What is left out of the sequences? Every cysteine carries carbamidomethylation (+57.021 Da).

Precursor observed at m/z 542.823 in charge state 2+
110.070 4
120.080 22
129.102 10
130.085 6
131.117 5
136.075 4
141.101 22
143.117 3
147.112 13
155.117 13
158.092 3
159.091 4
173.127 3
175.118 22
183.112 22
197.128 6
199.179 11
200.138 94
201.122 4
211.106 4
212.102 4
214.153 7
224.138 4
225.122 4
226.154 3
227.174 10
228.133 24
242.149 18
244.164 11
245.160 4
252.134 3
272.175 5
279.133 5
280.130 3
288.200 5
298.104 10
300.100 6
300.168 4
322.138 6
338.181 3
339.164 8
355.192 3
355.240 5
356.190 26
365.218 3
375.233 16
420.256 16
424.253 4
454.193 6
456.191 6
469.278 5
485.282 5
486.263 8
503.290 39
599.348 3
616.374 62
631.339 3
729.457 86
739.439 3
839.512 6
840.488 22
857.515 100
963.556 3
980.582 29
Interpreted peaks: 175.118 = y1, 288.200 = y2, 375.233 = y3, 503.290 = y4, 616.374 = y5, 729.457 = y6, 857.515 = y7, 228.133 = b2, 356.190 = b3, 469.278 = b4, 158.092 = y1-NH3, 485.282 = y4-H2O, 486.263 = y4-NH3, 599.348 = y5-NH3, 839.512 = y7-H2O, 840.488 = y7-NH3, 420.256 = y7-H2O++, 211.106 = b2-NH3, 338.181 = b3-H2O, 339.164 = b3-NH3, 200.138 = a2, 173.127 = int SI-CO, 183.112 = int SI-H2O, 199.179 = int LI-CO, 201.122 = int SI, 214.153 = int LQ-CO, 227.174 = int LI, 242.149 = int LQ
What it could be:
* NLQLIQSIR	almost certain
PTMs: none
Elemental formula: C47H85N15O14
Theoretical neutral mass: 1083.6400 Da
Share of listed intensity explained: 72%
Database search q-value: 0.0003
Source protein: E3 ubiquitin-protein ligase ZNF598 (ZNF598, Q86UK7)
Protein positions: 757-765
Organism: Homo sapiens
Measured neutral mass: 1083.631 Da

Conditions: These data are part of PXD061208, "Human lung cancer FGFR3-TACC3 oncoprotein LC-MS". The biological material was derived from Homo sapiens. The protease used was trypsin. How were the spectra acquired? On Orbitrap Exploris 480, using HCD.